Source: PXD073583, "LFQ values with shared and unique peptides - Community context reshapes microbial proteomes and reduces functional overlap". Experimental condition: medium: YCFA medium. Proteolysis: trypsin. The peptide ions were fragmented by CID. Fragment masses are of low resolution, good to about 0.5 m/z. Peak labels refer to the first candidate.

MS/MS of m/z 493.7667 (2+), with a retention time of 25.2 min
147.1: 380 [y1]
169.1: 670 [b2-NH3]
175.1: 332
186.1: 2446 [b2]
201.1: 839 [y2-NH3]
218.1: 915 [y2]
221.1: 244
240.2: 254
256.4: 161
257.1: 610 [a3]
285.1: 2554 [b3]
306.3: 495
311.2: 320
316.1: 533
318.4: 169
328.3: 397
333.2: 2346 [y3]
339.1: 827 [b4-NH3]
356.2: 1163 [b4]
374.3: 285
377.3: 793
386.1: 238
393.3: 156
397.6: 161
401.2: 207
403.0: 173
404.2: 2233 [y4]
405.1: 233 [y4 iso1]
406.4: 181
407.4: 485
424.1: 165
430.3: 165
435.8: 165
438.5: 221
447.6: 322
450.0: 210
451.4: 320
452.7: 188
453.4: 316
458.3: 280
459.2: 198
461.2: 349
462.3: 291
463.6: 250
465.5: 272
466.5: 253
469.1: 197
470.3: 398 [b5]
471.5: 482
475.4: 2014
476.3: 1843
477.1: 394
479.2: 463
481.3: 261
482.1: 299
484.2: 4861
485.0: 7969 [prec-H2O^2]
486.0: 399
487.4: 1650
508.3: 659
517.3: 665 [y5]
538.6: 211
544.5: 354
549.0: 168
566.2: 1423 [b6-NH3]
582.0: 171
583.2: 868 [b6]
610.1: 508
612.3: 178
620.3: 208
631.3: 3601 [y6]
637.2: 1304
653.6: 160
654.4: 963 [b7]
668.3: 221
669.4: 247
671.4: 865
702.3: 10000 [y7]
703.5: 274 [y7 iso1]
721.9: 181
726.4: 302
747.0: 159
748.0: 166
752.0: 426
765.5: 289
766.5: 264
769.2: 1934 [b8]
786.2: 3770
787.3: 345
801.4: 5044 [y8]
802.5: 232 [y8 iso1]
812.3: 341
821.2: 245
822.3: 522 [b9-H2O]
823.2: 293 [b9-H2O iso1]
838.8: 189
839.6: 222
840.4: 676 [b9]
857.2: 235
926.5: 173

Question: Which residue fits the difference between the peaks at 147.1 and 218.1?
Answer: The observed gap, 71.0, agrees with the residue mass of alanine (A), 71.0.

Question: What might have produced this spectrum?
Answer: ANVANIADAK (confidence 99%)

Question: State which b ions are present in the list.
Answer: b2, b3, b4, b5, b6, b7, b8 and b9.

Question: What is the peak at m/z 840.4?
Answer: You are looking at b9 at m/z 840.4, which corresponds to the first 9 residues (ANVANIADA), charge 1+.

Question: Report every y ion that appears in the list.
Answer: y1, y2, y3, y4, y5, y6, y7 and y8.